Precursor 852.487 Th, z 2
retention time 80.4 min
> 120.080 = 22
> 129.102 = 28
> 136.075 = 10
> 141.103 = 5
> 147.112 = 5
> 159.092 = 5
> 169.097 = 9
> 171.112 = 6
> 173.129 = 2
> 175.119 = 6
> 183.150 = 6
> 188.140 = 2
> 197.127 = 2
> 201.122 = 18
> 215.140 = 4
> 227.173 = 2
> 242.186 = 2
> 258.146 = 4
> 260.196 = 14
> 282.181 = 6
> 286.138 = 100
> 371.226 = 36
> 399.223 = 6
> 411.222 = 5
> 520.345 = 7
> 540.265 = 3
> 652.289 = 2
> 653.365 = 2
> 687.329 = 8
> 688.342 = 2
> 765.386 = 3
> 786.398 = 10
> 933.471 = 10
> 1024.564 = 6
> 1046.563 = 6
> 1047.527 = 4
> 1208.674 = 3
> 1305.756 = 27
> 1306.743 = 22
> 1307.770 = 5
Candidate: IGDIPAIEEFVFLKL
Match probability: 99%
Next best: -
Chemical formula: C83H130N16O22
Theoretical neutral mass: 1702.9546 Da
Explained intensity: 64%
Bond coverage: 7 of 14
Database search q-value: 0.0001
Measured neutral mass: 1702.959 Da
Order taken from the database: I1-G2, A6-I7, E8-V11, F12-L13, K14-L15
Assigned peaks: [(120.08, "Imm-F"), (141.10, "int(PA-CO)"), (169.10, "int(PA)"), (171.11, "b2"), (242.19, "y2-H2O"), (258.15, "a3"), (260.20, "y2"), (282.18, "int(IPA)"), (286.14, "b3"), (371.23, "a4"), (399.22, "b4"), (411.22, "int(PAIE)"), (520.35, "y4"), (540.27, "int(PAIEE)"), (653.37, "y11(2+)"), (687.33, "int(PAIEEF)"), (1024.56, "y8"), (1208.67, "y10"), (1305.76, "y11")]

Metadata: Source species: Arabidopsis thaliana. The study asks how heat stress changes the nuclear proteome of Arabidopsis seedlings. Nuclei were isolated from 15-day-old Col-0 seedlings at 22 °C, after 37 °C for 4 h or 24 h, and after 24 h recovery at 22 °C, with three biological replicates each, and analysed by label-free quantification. Recorded for this sample: strain: Col-0; material: seedling nuclei; time: 15-day-old seedlings; medium: MS medium with 1% sucrose; extract: nuclear protein extract. Proteins were subjected to digestion with trypsin. Instrument of acquisition: Q Exactive Plus.